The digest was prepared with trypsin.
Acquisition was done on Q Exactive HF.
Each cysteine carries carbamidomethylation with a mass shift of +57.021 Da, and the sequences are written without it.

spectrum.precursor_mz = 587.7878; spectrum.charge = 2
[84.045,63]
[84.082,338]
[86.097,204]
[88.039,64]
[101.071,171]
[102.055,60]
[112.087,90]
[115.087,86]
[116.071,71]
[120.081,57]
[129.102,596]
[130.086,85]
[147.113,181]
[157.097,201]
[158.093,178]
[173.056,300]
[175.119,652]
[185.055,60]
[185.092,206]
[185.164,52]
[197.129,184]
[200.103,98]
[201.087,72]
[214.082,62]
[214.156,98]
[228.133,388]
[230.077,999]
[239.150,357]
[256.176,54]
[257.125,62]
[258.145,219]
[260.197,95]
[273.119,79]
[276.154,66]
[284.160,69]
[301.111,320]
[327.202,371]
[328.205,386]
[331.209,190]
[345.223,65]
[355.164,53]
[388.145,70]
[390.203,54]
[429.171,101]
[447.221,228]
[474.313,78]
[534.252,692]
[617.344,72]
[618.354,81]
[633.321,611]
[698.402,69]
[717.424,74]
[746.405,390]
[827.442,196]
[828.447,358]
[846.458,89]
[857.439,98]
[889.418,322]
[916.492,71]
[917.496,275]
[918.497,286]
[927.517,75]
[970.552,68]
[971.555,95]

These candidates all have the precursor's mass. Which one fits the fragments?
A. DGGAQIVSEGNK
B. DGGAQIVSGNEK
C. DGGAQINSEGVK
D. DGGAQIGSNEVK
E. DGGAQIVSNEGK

Answer: B
Matches among the b and y ions: 9 for A, 11 for B, 7 for C, 7 for D and 9 for E.

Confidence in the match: firm
Explained peaks:
- 147.11: y1
- 276.15: y2
- 390.20: y3
- 447.22: y4
- 534.25: y5
- 633.32: y6
- 746.41: y7
- 173.06: b2
- 230.08: b3
- 301.11: b4
- 429.17: b5
- 129.10: y1-18
- 130.09: y1-17
- 258.15: y2-18
- 857.44: y8-17
- 88.04: a1
- 273.12: a4
- 257.13: int GAQ
- 388.15: int SGNE
- 84.05: immonium E-18
- 84.08: immonium K-17
- 86.10: immonium L/I
- 101.07: immonium Q
- 102.06: immonium E